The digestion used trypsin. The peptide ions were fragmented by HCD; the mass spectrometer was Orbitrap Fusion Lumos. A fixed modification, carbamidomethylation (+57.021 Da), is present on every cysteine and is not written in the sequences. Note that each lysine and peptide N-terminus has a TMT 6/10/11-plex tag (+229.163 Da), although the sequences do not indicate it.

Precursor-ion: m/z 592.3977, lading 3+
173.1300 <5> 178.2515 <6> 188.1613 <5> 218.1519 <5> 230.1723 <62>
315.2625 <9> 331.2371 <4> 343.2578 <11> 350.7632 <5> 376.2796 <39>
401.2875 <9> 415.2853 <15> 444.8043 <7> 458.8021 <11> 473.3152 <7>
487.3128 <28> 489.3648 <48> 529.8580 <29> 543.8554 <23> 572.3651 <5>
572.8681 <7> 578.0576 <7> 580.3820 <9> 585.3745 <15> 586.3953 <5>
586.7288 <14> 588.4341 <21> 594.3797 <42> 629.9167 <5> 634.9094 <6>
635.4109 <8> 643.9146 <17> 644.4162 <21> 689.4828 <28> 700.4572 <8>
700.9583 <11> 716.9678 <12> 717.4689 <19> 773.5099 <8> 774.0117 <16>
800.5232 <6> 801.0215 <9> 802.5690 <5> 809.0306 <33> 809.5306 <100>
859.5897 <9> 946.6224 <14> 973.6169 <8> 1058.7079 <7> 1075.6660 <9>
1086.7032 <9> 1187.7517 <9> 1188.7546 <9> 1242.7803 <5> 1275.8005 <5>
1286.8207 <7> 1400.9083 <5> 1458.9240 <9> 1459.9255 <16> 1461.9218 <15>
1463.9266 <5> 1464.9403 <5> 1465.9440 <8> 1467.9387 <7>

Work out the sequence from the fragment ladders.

Precursor at m/z 592.3977 and 3+, hence neutral mass 1774.171 Da.

y series, read from the C-terminus, beginning at water plus a proton (19.018):
y1 376.2796: +357.2618 = K(+229.16)
y2 489.3648: +113.0852 = L/I
y3 588.4341: +99.0693 = V
y4 689.4828: +101.0487 = T
y5 802.5690: +113.0862 = L/I
y6 859.5897: +57.0207 = G
y7 946.6224: +87.0327 = S
y8 1075.6660: +129.0436 = E
What remains between the final y ion and the whole peptide (MH+)? 699.51 = tentatively K(+229.16) + L/I, after taking off the terminal +229.16, order unknown

b ladder (N-terminus first), start = proton (1.007):
b1 343.2578: +342.2505 = L/I with the terminal +229.16
b ion 973.6169: +630.3591 = residues not identified by this step
b ion 1086.7032: +113.0863 = L/I
b ion 1187.7517: +101.0485 = T
b ion 1286.8207: +99.0690 = V
Difference between MH+ less water and the last b ion: 470.35 = tentatively K(+229.16) + L/I, order unknown

Between the cleavages of b 343.2578 and y 1075.6660, by the precursor mass: 357.26 = K(+229.16)

For the matched peptide, IKESGLTVLK, the calculated mass is 1774.154 Da. The steps do not tell L from I, so the letters chosen there are not shown by the ladders.

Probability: 99%
Ion assignments:
tag ion 230.1723
a1 315.2625
b1 343.2578
b2++ 350.7632
y1 376.2796
b3++ 415.2853
b4++ 458.8021
b5++ 487.3128
y2 489.3648
b6++ 543.8554
b7-H2O++ 585.3745
p-H2O+++ 586.3953
y3 588.4341
b7++ 594.3797
b8-H2O++ 634.9094
b8-H2O++ 13C 635.4109
b8++ 643.9146
b8++ 13C 644.4162
y4 689.4828
b9++ 700.4572
b9++ 13C 700.9583
y9++ 716.9678
y9++ 13C 717.4689
y5 802.5690
y6 859.5897
y7 946.6224
b5 973.6169
a6 1058.7079
y8 1075.6660
b6 1086.7032
b7 1187.7517
b7 13C 1188.7546
b8 1286.8207